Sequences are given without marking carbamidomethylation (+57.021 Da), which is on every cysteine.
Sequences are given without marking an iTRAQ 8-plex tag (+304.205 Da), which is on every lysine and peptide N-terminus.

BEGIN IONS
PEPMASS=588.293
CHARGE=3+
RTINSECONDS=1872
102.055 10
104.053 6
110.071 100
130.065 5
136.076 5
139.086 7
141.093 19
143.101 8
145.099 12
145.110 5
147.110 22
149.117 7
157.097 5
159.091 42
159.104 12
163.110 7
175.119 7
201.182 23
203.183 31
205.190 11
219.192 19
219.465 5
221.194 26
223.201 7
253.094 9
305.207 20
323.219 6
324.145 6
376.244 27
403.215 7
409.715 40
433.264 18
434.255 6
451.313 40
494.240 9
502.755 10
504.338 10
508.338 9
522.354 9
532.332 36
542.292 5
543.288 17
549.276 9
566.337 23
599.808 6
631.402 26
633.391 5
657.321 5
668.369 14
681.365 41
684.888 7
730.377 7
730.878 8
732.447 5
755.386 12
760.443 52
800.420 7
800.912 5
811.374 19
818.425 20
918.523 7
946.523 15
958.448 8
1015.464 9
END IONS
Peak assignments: 451.313 -> y1 +K, 508.338 -> y2 +G, 668.369 -> y3 +C, 403.215 -> y4++ +H, 434.255 -> b1 +E, 549.276 -> b2 +D, 811.374 -> b4 +FD, 958.448 -> b5 +F, 102.055 -> imm. E, 110.071 -> imm. H
Possible identities: {"EDFDFHCGK": "almost certain, 99%"}
Modified residues: only the fixed ones; Bonds covered: 7 of 8; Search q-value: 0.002; Protein match: Putative aminopeptidase W07G4.4 (C7M84_016655, A0A3R7M2D5); Protein positions: 337-345; Species: Penaeus vannamei; Neutral mass: 1761.857 Da; Residues whose order the peaks leave open: F3-D4

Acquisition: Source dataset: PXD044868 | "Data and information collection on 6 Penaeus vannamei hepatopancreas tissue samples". Taxonomy: Penaeus vannamei. The sample: material: hepatopancreas; treatment: white spot syndrome virus infection; time: 12 h post infection. The digestion used trypsin. Data acquired on Q Exactive HF.